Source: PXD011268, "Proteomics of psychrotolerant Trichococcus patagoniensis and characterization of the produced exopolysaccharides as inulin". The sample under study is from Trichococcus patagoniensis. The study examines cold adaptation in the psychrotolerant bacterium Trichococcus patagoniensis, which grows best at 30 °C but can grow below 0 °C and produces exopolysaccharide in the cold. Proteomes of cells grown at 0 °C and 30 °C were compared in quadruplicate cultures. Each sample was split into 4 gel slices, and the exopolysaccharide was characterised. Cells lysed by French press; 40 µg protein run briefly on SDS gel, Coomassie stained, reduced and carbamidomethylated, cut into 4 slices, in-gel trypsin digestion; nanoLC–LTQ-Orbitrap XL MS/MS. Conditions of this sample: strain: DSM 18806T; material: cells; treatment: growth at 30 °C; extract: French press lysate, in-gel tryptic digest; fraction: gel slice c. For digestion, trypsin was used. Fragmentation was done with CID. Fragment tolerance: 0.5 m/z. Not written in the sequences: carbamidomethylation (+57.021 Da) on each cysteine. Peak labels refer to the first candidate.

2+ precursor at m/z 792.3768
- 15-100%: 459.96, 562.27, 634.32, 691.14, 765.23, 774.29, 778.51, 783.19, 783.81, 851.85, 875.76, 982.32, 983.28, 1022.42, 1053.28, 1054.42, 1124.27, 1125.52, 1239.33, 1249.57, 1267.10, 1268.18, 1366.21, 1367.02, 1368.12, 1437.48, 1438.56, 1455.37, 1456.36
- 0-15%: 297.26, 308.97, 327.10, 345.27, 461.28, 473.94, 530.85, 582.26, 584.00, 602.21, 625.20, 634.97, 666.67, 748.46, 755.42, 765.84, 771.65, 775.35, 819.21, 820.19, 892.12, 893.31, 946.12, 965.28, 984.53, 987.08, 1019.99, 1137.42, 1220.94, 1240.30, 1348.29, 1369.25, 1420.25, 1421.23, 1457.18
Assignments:
* 562.27 = y5
* 691.14 = y6 +E
* 819.21 = y7 +Q
* 982.32 = y8 +Y
* 1053.28 = y9 +A
* 1124.27 = y10 +A
* 1239.33 = y11 +D
* 1455.37 = y13 +SE
* 459.96 = b4
* 530.85 = b5 +A
* 602.21 = b6 +A
* 765.23 = b7 +Y
* 1022.42 = b9 +QE
* 1366.21 = b12 +NMV
* 1437.48 = b13 +A
* 965.28 = y8-NH3
* 327.10 = b3-H2O
* 584.00 = b6-H2O
* 1348.29 = b12-H2O
* 783.19 = prec-H2O++
* 820.19 = y7 13C
* 983.28 = y8 13C
* 1054.42 = y9 13C
* 1240.30 = y11 13C
* 1367.02 = b12 13C
* 1438.56 = b13 13C
* 1456.36 = y13 13C
Assignment: KSEDAAYQENMVAK 99%
PTMs: none | Elemental formula: C66H106N18O25S | Monoisotopic mass: 1582.7297 Da | Precursor mass error: +5.9 ppm | Explained intensity: 59% | From protein: Major membrane immunogen (Membrane-anchored lipoprotein) (C8U37_11116, A0A2T5IJG5) | Order not fixed by the main ion series: S2-E3, N10-V12